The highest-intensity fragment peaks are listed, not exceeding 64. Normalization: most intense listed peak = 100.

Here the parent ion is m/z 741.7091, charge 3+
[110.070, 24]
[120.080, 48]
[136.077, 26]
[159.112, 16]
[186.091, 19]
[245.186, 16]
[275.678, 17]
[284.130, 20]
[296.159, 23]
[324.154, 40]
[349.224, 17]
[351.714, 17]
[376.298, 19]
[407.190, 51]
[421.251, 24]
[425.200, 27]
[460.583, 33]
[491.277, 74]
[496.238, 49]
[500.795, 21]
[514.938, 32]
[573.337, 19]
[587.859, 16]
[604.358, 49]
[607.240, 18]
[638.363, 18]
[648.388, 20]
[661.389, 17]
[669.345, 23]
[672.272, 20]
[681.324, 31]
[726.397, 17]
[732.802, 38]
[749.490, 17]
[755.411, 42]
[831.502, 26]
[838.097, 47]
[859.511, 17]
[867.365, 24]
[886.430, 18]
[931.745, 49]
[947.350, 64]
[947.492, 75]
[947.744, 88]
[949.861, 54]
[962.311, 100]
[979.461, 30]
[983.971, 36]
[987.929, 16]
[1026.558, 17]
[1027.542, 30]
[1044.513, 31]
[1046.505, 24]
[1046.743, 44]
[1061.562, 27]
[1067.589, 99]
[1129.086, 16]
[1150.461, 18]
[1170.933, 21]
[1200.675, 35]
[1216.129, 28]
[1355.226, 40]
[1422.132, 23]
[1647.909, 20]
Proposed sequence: [+304.2071]-EGILNDDIYC[+57.0215]PPETAVL
Assignment confidence: leaning
Lower-ranked matches: nothing close
Precursor neutral mass: 2222.105 Da
Labelled peaks: b2 (491.277) | b3 (604.358) | b7-NH3 (1044.513) | b7 (1061.562) | immonium Y (136.077) | b5 (831.502) | y8 (886.430) | y7 (726.397)

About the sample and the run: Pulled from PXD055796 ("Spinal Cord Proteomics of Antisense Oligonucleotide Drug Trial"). In terms of species, the sample is from Homo sapiens. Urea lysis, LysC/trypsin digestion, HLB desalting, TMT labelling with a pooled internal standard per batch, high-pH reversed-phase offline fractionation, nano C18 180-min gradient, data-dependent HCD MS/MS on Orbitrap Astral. Experimental condition: run type: fraction series; material: spinal cord tissue; extract: high-pH reversed-phase peptide fraction; fraction: 49. The sample was digested using trypsin. Spectra were recorded on Orbitrap Astral using HCD fragmentation.